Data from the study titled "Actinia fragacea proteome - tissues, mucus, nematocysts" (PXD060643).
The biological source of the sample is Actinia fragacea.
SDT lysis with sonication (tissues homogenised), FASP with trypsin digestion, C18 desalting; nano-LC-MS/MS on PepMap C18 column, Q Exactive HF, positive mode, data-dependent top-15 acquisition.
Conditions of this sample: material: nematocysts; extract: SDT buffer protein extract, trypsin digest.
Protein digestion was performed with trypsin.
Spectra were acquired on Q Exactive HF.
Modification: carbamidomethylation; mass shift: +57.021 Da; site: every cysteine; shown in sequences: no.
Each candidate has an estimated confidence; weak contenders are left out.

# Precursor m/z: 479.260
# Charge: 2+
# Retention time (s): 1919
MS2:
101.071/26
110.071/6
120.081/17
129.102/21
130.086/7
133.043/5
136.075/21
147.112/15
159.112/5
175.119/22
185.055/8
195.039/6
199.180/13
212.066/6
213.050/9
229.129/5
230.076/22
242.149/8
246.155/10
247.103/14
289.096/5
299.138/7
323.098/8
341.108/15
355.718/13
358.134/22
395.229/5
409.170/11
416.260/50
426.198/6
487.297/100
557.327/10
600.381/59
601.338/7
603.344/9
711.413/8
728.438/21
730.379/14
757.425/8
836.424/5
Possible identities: {"DNQIAGLAR": "99%"}
Mods: none | Molecular formula: C39H68N14O14 | Calculated mass: 956.5039 Da | Share of listed intensity explained: 61% | Bonds covered: 6 of 8 | From protein: Trifunctional enzyme subunit alpha, mitochondrial (LOC116304116, A0A6P8ITU5) | Location: 402-410 | Stretches of unproven order: D1-N2, G6-L7
Identified fragments: y5+ (487.297) | y6+ (600.381) | y4+ (416.260) | imm. Q (101.071) | b3+ (358.134) | b2+ (230.076) | y1+ (175.119) | y7+ (728.438) | b3-NH3+ (341.108) | y2+ (246.155) | b2-NH3+ (213.050) | y7-NH3+ (711.413) | int(QI) (242.149) | b2-H2O+ (212.066) | y2-NH3+ (229.129)